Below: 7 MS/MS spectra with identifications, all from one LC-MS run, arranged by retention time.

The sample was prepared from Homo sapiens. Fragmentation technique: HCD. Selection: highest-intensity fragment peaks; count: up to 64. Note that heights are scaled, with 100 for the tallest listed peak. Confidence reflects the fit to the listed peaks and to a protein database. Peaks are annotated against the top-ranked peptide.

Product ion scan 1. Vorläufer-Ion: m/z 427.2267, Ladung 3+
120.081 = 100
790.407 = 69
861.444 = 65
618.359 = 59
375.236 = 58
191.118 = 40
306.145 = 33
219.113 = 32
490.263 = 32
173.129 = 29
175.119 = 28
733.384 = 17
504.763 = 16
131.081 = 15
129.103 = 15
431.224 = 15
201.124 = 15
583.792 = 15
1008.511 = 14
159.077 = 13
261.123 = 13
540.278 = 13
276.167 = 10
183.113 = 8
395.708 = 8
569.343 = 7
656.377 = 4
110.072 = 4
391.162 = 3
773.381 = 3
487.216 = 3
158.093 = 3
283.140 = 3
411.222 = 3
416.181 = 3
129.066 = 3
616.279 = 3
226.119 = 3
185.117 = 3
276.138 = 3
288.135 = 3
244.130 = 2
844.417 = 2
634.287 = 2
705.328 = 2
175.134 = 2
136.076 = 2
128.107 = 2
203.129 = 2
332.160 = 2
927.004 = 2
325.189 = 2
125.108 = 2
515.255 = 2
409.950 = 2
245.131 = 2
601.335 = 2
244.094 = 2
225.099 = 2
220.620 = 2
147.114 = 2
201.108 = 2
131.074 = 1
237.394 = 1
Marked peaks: imm(F) = 120.081; b8 = 790.407; y8 = 861.444; y5 = 618.359; y3 = 375.236; internal AF-CO = 191.118; internal SAF = 306.145; internal AF = 219.113; b5 = 490.263; a2 = 173.129; y1 = 175.119; y6 = 733.384; y9 2+ = 504.763; internal SA-CO = 131.081; y8 2+ = 431.224; b2 = 201.124; y11 2+ = 583.792; y9 = 1008.511; internal SA = 159.077; y10 2+ = 540.278; y2 = 276.167; b2-H2O = 183.113; b8 2+ = 395.708; internal FAGD = 391.162; b8-NH3 = 773.381; y1-NH3 = 158.093; internal GDKD = 416.181; internal AG = 129.066; internal SAF-H2O = 288.135; internal DK = 244.130; y8-NH3 = 844.417; y5-NH3 = 601.335; internal AGD = 244.094
Possible identities:
1. ISAFAGDKDVTR (prob. 0.99)
Modified residues: none; Molecular formula: C55H90N16O19; Calculated monoisotopic mass: 1278.6568 Da; Share of listed intensity explained: 88%

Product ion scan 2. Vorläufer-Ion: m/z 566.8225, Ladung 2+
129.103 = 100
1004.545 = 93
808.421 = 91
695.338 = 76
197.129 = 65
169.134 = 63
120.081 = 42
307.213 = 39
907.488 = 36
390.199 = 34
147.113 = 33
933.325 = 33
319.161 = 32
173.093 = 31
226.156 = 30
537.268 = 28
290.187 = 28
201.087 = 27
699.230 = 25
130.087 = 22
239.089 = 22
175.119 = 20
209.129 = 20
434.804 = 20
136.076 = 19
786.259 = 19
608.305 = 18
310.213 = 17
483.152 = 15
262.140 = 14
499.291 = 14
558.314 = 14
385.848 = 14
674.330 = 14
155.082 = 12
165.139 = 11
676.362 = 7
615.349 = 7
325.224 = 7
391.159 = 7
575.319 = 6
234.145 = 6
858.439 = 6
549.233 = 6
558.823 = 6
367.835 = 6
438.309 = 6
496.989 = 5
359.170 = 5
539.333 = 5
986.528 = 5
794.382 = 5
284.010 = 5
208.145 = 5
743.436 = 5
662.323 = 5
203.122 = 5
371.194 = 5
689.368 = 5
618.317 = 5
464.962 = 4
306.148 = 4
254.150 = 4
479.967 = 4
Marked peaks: y1-H2O = 129.103; y10 = 1004.545; y8 = 808.421; y7 = 695.338; internal PV = 197.129; internal PV-CO = 169.134; imm(F) = 120.081; b3-H2O = 307.213; y9 = 907.488; y4 = 390.199; y1 = 147.113; y3 = 319.161; b2 = 226.156; y5 = 537.268; y1-NH3 = 130.087; b2-NH3 = 209.129; y6 = 608.305; internal PVI = 310.213; y2 = 262.140; precursor-NH3 2+ = 558.314; internal PVISAF = 615.349; b3 = 325.224; internal FAGD = 391.159; b4 = 438.309; b10 = 986.528; b2-H2O = 208.145; internal SAF = 306.148
Possible identities:
1. KPVISAFAGDK (prob. 0.99)
Modified residues: none; Molecular formula: C52H85N13O15; Calculated monoisotopic mass: 1131.6288 Da; Share of listed intensity explained: 68%

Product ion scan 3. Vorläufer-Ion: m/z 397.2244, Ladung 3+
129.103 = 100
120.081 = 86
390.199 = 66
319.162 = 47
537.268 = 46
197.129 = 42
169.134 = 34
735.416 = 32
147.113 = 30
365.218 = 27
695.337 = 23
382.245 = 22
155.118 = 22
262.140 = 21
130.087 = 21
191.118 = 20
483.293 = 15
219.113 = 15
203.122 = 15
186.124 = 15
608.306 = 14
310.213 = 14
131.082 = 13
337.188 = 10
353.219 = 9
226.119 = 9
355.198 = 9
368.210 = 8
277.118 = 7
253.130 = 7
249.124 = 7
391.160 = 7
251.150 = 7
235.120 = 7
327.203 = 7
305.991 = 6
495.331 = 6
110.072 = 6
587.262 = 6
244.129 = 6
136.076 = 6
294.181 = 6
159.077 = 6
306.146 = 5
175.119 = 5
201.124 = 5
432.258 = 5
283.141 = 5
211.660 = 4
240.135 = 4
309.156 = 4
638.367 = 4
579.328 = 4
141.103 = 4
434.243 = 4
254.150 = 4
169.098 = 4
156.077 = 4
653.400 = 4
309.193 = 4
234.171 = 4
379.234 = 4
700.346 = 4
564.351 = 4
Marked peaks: y1-H2O = 129.103; imm(F) = 120.081; y4 = 390.199; y3 = 319.162; y5 = 537.268; internal PV = 197.129; internal PV-CO = 169.134; y1 = 147.113; b4-NH3 = 365.218; y7 = 695.337; b4 = 382.245; y2 = 262.140; y1-NH3 = 130.087; internal AF-CO = 191.118; internal AF = 219.113; b2 = 186.124; y6 = 608.306; internal PVI = 310.213; internal SA-CO = 131.082; internal FAGD = 391.160; b7 2+ = 327.203; b5 = 495.331; y2-H2O = 244.129; internal SA = 159.077; internal SAF = 306.146; internal IS = 201.124; b2-NH3 = 169.098; b7 = 653.400; b6-H2O = 564.351
Possible identities:
1. GKPVISAFAGDK (prob. 0.99)
Modified residues: none; Molecular formula: C54H88N14O16; Calculated monoisotopic mass: 1188.6503 Da; Share of listed intensity explained: 73%

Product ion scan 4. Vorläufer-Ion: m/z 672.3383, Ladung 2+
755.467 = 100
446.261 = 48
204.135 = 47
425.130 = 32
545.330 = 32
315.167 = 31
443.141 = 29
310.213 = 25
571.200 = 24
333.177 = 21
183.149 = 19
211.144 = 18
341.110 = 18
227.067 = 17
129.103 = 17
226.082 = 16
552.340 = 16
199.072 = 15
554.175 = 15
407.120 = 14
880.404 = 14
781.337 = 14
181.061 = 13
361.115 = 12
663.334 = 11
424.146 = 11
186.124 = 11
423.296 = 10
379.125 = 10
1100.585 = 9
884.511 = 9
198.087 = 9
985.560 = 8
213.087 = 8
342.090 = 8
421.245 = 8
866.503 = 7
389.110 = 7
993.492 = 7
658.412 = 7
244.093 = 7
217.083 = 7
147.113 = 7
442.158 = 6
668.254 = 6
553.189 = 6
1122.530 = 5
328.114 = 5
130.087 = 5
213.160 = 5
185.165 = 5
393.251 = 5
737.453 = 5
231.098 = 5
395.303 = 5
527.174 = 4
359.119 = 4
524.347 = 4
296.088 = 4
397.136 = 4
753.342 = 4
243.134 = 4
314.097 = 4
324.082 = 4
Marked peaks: y7 = 755.467; y4 = 446.261; y2 = 204.135; y5 = 545.330; y3-H2O = 315.167; b4-NH3 = 443.141; internal PIV = 310.213; b5-H2O = 571.200; y3 = 333.177; internal PI-CO = 183.149; internal PI = 211.144; b3-H2O = 341.110; b2-NH3 = 227.067; y1-H2O = 129.103; b2-H2O = 226.082; internal PIVLE = 552.340; internal DT-H2O = 199.072; b8-H2O = 880.404; b7-H2O = 781.337; precursor-H2O 2+ = 663.334; y2-H2O = 186.124; internal PIVL = 423.296; y10 = 1100.585; y8 = 884.511; y9 = 985.560; internal TE-H2O = 213.087; b3-NH3 = 342.090; y8-H2O = 866.503; b9-H2O = 993.492; y6 = 658.412; b2 = 244.093; internal DT = 217.083; y1 = 147.113; b4-H2O = 442.158; b6-H2O = 668.254; b10-H2O = 1122.530; y1-NH3 = 130.087; internal IV = 213.160; internal IV-CO = 185.165; y7-H2O = 737.453; internal TE = 231.098; b3 = 359.119; internal LE = 243.134
Possible identities:
1. QN(+0.98)DTEPIVLEGK (prob. 0.90)
2. Q(+0.98)NDTEPIVLEGK (prob. 0.10)
Same sequence; the site is what is uncertain.
Modified residues: deamidation on N2; Molecular formula: C57H94N14O23; Calculated monoisotopic mass: 1342.6616 Da; Share of listed intensity explained: 79%

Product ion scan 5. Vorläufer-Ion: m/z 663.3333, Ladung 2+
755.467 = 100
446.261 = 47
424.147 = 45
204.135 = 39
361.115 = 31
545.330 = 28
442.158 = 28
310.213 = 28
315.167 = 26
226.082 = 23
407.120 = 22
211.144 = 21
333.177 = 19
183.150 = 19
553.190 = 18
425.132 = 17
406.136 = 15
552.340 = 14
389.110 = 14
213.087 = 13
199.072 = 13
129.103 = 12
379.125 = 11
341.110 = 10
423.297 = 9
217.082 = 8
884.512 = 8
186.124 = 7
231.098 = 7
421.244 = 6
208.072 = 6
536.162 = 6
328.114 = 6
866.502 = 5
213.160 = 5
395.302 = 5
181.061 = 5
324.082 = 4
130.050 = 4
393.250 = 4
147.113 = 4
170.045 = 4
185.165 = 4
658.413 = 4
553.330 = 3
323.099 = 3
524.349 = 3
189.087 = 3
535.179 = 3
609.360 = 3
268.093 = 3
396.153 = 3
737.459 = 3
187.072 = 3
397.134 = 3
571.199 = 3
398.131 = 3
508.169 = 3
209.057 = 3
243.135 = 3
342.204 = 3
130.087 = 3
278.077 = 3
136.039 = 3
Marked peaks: y7 = 755.467; y4 = 446.261; b4-H2O = 424.147; y2 = 204.135; y5 = 545.330; b4 = 442.158; internal PIV = 310.213; y3-H2O = 315.167; b2 = 226.082; internal PI = 211.144; y3 = 333.177; internal PI-CO = 183.150; b5-H2O = 553.190; b4-NH3 = 425.132; internal PIVLE = 552.340; internal TE-H2O = 213.087; internal DT-H2O = 199.072; y1-H2O = 129.103; b3 = 341.110; internal PIVL = 423.297; internal DT = 217.082; y8 = 884.512; y2-H2O = 186.124; internal TE = 231.098; b2-H2O = 208.072; y8-H2O = 866.502; internal IV = 213.160; b3-NH3 = 324.082; y1 = 147.113; internal IV-CO = 185.165; y6 = 658.413; b3-H2O = 323.099; internal DT-CO = 189.087; internal PIVLEG = 609.360; y7-H2O = 737.459; internal EG = 187.072; b5 = 571.199; b2-NH3 = 209.057; internal LE = 243.135; internal VLE = 342.204; y1-NH3 = 130.087
Possible identities:
1. (-17.03)-QNDTEPIVLEGK (prob. 0.99)
Modified residues: cyclisation to pyroglutamate on the N-terminus; Molecular formula: C57H92N14O22; Calculated monoisotopic mass: 1324.6511 Da; Share of listed intensity explained: 79%

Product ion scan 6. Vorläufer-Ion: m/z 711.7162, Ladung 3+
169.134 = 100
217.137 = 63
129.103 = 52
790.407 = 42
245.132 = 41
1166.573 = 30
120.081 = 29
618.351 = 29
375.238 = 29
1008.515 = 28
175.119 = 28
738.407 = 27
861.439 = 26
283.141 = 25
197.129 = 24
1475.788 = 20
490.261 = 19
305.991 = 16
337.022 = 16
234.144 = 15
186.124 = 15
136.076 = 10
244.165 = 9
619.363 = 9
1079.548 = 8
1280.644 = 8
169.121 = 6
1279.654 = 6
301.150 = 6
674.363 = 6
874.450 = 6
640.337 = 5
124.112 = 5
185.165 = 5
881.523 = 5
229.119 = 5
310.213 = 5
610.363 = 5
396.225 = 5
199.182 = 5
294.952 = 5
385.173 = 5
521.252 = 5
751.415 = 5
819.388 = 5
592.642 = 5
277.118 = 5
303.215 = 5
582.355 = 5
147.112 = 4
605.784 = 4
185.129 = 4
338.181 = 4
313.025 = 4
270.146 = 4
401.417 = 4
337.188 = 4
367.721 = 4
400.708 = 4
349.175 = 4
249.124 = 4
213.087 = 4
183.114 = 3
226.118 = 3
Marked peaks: internal PV-CO = 169.134; a2 = 217.137; y7 = 790.407; b2 = 245.132; y11 = 1166.573; imm(F) = 120.081; y5 = 618.351; y3 = 375.238; y9 = 1008.515; y1 = 175.119; y14 2+ = 738.407; y8 = 861.439; internal PV = 197.129; y14 = 1475.788; y4 = 490.261; internal GK = 186.124; y10 = 1079.548; y12 = 1279.654; internal N(+0.98)GK = 301.150; y12 2+ = 640.337; internal LN(+0.98) = 229.119; internal PVI = 310.213
Possible identities:
1. LMLN(+0.98)GKPVISAFAGDKDVTR (prob. 0.99)
Modified residues: deamidation on N4; Molecular formula: C94H157N25O29S; Calculated monoisotopic mass: 2132.1300 Da; Share of listed intensity explained: 65%

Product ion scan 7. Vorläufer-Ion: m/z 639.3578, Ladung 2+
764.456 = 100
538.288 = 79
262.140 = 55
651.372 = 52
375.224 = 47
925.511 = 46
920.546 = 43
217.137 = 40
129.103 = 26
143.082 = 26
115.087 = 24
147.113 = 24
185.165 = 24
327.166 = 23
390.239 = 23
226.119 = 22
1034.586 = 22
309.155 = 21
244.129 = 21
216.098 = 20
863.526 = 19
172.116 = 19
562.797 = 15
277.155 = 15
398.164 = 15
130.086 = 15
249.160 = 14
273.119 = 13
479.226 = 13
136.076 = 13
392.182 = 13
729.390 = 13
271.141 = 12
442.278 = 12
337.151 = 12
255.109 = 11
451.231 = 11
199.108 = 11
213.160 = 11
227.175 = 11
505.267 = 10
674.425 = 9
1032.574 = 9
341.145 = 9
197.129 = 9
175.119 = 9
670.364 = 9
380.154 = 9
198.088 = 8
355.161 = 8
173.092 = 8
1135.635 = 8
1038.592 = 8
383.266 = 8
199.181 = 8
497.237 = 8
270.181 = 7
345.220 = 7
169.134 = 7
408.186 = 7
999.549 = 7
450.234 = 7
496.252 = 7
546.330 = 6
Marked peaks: y6 = 764.456; y4 = 538.288; y2 = 262.140; y5 = 651.372; y3 = 375.224; y8 = 920.546; y1-H2O = 129.103; b2 = 143.082; a2 = 115.087; y1 = 147.113; internal VL-CO = 185.165; internal LLY = 390.239; b3-H2O = 226.119; y9 = 1034.586; b3 = 244.129; internal TN = 216.098; y7 = 863.526; internal LY = 277.155; b5-NH3 = 398.164; y1-NH3 = 130.086; internal LY-CO = 249.160; internal TNG = 273.119; imm(Y) = 136.076; internal YLD = 392.182; internal NGV = 271.141; internal TNG-H2O = 255.109; internal VL = 213.160; internal LL = 227.175; internal LYLD = 505.267; b4-NH3 = 341.145; internal TN-H2O = 198.088; internal AT = 173.092; y10 = 1135.635; internal GVLL = 383.266; internal LL-CO = 199.181; b6-NH3 = 497.237; internal GVL = 270.181; b10-NH3 = 999.549; b6-H2O = 496.252
Possible identities:
1. AATNGVLLYLDK (prob. 0.99)
Modified residues: none; Molecular formula: C58H96N14O18; Calculated monoisotopic mass: 1276.7027 Da; Share of listed intensity explained: 72%